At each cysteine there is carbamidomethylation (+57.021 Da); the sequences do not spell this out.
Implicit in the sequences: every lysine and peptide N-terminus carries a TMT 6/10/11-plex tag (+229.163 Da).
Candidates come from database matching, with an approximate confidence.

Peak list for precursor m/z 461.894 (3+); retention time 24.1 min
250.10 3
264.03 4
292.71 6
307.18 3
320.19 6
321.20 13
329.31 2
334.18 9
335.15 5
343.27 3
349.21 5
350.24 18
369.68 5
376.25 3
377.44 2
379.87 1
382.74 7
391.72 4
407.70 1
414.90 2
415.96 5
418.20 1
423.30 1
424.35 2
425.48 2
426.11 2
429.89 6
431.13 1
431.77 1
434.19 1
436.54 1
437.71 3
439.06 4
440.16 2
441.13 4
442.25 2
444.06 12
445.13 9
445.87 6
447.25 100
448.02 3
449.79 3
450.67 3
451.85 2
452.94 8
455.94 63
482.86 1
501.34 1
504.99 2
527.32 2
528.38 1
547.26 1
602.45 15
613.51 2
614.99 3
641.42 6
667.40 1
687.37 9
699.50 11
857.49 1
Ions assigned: {"y5": 687.37, "b3^2+ +CHG": 292.71, "b4^2+ +I": 349.21, "y2-H2O": 320.19, "y2-NH3": 321.20, "parent-H2O^3+": 455.94}
Leading candidate: CHGIGEYYR (less likely)

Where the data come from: The sample derives from Homo sapiens. Sample details: run type: fraction series; strain: Jurkat; material: cells; health: T-cell acute lymphoblastic leukemia cell line; time: 4 hours; tmt channels: vehicle (DMSO) x3, ALV1 1 µM, ALV2 1 µM; fraction: 14. The enzyme used for digestion was trypsin. Instrument and fragmentation method: Orbitrap Fusion Lumos, CID. Fragment tolerance: 0.5 m/z.